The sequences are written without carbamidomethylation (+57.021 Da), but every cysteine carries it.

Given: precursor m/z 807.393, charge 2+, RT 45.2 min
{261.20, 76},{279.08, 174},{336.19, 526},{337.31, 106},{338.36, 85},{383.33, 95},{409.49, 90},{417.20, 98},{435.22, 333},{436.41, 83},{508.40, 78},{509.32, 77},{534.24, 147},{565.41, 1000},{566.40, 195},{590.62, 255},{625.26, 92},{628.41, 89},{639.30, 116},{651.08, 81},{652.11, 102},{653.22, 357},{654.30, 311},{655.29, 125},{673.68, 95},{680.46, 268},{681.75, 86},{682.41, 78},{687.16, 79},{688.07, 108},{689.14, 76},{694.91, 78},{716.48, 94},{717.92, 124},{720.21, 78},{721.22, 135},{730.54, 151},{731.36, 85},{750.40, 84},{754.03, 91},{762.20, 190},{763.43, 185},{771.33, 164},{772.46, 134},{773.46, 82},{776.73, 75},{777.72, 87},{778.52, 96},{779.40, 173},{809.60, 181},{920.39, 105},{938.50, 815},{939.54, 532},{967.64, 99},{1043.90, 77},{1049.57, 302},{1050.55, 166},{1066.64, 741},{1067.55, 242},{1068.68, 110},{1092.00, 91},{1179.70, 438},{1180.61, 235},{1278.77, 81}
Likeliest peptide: (+27.99)-SYGVLKEEDGVAYR
Reliability: fair
Precursor neutral mass: 1612.771 Da
Peak labels: y4+ (508.40) | y5+ (565.41) | y6+ (680.46) | y7+ (809.60) | y8+ (938.50) | y9+ (1066.64) | y10+ (1179.70) | y10++ (590.62) | y11+ (1278.77) | b2+ (279.08) | b3+ (336.19) | b4+ (435.22) | b9+ (1049.57) | b2-H2O+ (261.20) | b4-H2O+ (417.20) | b4+ isotope (436.41) | y5+ isotope (566.40) | y8+ isotope (939.54) | b9+ isotope (1050.55) | y9+ isotope (1067.55) | y10+ isotope (1180.61)

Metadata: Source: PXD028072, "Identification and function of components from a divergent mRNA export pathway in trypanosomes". Derived from Trypanosoma cruzi Dm28c. Conditions of this sample: strain: Dm28c; genotype: wild type. The protease here was trypsin. Instrument for these spectra: LTQ Orbitrap XL ETD. Low-resolution MS/MS; allow 0.5 m/z on fragment masses.